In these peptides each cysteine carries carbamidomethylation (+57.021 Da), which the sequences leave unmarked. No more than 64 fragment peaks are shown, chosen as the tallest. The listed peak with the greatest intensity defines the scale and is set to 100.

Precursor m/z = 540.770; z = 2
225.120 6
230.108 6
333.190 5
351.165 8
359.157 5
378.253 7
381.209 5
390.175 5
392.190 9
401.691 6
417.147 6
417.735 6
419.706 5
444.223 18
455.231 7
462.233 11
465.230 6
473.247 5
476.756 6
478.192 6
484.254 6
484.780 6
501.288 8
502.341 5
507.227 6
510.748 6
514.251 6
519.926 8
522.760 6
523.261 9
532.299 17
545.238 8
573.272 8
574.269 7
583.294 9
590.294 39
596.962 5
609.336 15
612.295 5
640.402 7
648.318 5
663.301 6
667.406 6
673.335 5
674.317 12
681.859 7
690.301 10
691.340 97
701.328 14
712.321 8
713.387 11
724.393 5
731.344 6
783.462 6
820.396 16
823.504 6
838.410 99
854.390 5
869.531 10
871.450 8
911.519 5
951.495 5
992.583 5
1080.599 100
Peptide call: ELFTQEWK, very strong
Modifications: none
Elemental formula: C51H73N11O15
Theoretical neutral mass: 1079.5288 Da
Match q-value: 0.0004
Source protein: Cobalt-zinc-cadmium resistance protein CzcA (SAMN05444388_1253, A0A1M6Y2J2)
Species: Flavobacterium johnsoniae
Order taken from the database: W7-K8
Fragment annotation: 225.12 (b2-H2O); 333.19 (y2); 359.16 (int(TQE)); 419.71 (y6++); 444.22 (y3-H2O); 462.23 (y3); 473.25 (b4-H2O); 545.24 (int(TQEW)); 573.27 (y4-NH3); 590.29 (y4); 673.34 (y5-H2O); 674.32 (y5-NH3); 691.34 (y5); 820.40 (y6-H2O); 838.41 (y6); 951.50 (y7)

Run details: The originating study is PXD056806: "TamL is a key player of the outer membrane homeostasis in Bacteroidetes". The sample comes from Flavobacterium johnsoniae. The study asks what the TamA-like lipoprotein TamL does in the Bacteroidota Flavobacterium johnsoniae, using an IPTG-controlled TamL depletion strain. Cells were grown with IPTG (TamL expressed) or without it (TamL depleted), and outer membrane fractions and outer membrane vesicles were compared by label-free proteomics, with lipidomics and pull-downs as further analyses. Recorded for this sample: medium: CYE medium. Protein cleavage by trypsin. Measured on timsTOF Pro.